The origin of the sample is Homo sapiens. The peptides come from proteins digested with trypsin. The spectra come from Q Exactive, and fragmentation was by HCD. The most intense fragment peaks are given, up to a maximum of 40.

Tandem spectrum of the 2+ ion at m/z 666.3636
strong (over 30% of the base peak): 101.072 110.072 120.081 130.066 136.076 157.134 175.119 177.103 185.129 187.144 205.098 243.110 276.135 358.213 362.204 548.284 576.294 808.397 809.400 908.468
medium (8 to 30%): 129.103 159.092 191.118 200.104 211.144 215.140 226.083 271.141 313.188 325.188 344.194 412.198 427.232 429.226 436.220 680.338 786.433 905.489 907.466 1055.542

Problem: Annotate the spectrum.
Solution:
362.204 y_2
548.284 y_3
905.489 y_6
185.129 b_2
313.188 b_3
427.232 b_4
344.194 y_2-18
157.134 a_2
325.188 NPL internal
358.213 PLF internal
576.294 FWK[GG] internal
786.433 PLFWK[GG] internal
101.072 imm. Q
120.081 imm. F
159.092 imm. W

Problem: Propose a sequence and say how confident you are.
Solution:
- LAQNPLFWK[GG]T - 0.90
Probably co-isolated: GFAFVQYVNER/2 at m/z 665.33, with y_1 175.119, b_2 205.098, b_3 276.135, y_5 680.338, y_6 808.397, y_7 907.466